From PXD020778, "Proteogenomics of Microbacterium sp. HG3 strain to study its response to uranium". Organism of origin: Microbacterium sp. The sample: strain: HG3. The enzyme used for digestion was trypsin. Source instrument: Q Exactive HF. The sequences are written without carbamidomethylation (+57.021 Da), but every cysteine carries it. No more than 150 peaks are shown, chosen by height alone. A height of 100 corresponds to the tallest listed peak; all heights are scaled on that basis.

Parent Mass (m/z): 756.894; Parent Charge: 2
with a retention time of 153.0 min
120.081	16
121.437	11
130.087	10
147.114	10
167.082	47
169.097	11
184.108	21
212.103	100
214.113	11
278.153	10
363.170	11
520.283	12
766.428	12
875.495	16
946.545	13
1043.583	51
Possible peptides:
* [-17.0265]-QFPNPAELLELMK: near certain
Explained intensity: 35%
Backbone bonds with an ion: 5 of 12
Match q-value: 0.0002
Observed mass: 1511.773 Da
Order not fixed by the main ion series: Q1-N4, P5-A6, E7-L9, E10-L11
Peaks accounted for:
120.081: Imm-F
130.087: y1-NH3
147.114: y1
278.153: y2
520.283: y4
875.495: y7
1043.583: y9